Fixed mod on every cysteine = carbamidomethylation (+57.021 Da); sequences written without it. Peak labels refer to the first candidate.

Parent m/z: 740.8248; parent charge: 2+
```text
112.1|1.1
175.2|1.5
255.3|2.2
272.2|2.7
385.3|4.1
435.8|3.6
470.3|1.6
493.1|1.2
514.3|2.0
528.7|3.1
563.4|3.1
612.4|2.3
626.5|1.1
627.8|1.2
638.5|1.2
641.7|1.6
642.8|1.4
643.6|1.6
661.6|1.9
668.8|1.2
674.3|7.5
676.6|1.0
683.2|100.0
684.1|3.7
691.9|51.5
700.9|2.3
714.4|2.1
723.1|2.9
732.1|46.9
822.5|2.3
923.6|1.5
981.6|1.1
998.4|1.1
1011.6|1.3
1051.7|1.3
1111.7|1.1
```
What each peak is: y1 175.2 | y2 272.2 | y3 385.3 | y4 514.3 | y6 714.4 | y9^2+ 528.7 | y10^2+ 612.4 | y2-NH3 255.3 | y10-H3PO4^2+ 563.4 | b9-H3PO4 998.4 | precursor-H3PO4^2+ 691.9 | precursor-H2O^2+ 732.1
Call: QES(+79.97)ADRAEELPR (secure, 99%)
Modified residues: phosphorylation on S3
Precursor mass error: -0.3 ppm
Matched intensity: 46%
Cleavages seen: 7 of 11
Measured neutral mass: 1479.635 Da
Residues whose order the peaks leave open: Q1-E2, A4-R6, A7-E8

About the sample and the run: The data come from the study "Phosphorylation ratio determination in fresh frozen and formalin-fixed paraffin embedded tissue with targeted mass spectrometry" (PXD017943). The origin of the sample is Homo sapiens. Recorded for this sample: material: fresh frozen brain tissue; clinical group: glioblastoma multiforme. Instrument for these spectra: Orbitrap Fusion Lumos. Expect fragment mass errors of up to 0.5 m/z.